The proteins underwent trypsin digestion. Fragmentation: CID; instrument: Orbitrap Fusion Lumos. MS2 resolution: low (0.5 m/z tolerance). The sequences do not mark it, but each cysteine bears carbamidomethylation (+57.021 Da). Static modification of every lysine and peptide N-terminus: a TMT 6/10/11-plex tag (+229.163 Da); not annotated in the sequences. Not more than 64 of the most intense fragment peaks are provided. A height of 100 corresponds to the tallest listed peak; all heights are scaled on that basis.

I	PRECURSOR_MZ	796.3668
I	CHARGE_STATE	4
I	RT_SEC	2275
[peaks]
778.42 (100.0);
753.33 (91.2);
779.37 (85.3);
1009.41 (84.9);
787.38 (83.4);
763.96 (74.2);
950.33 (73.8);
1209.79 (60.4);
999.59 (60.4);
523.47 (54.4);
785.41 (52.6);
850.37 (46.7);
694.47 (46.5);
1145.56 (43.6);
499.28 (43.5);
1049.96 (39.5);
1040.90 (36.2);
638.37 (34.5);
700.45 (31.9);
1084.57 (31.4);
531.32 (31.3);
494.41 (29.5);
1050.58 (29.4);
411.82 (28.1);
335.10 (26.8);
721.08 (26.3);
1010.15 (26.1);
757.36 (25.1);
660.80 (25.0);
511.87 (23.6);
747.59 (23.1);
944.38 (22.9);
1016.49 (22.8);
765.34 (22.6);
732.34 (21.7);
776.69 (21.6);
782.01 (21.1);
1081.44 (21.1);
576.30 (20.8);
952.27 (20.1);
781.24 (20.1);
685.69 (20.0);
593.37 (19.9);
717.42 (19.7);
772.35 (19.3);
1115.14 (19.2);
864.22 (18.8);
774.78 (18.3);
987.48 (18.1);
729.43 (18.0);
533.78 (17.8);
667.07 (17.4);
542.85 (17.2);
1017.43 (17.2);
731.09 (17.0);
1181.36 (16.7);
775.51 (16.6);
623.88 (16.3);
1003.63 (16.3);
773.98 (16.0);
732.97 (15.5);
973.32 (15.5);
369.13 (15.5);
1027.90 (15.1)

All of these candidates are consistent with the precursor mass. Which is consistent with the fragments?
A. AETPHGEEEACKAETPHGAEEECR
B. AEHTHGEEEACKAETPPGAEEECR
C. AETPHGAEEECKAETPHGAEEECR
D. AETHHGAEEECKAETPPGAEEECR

Answer: C
b and y ions that find a matching peak: 25 for A, 12 for B, 31 for C and 12 for D.

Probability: 0.99
Peak identities: y2 = 335.10; b6^2+ = 411.82; y8^2+ = 494.41; b8^2+ = 511.87; b3 = 531.32; y9^2+ = 542.85; y4 or y10^2+ = 593.37; b13^3+ = 623.88; b15^3+ = 700.45; b11^2+ or y16^3+ = 721.08; b16^3+ = 732.97; b5 = 765.34; b17^3+ = 778.42; y7 = 850.37; b22^3+ = 950.33; y14^2+ = 952.27; y8 = 987.48; b14^2+ = 999.59; b23^3+ = 1003.63; y15^2+ = 1016.49; b15^2+ = 1049.96; y16^2+ = 1081.44; y9 = 1084.57; y17^2+ = 1145.56; y18^2+ = 1181.36; y19^2+ = 1209.79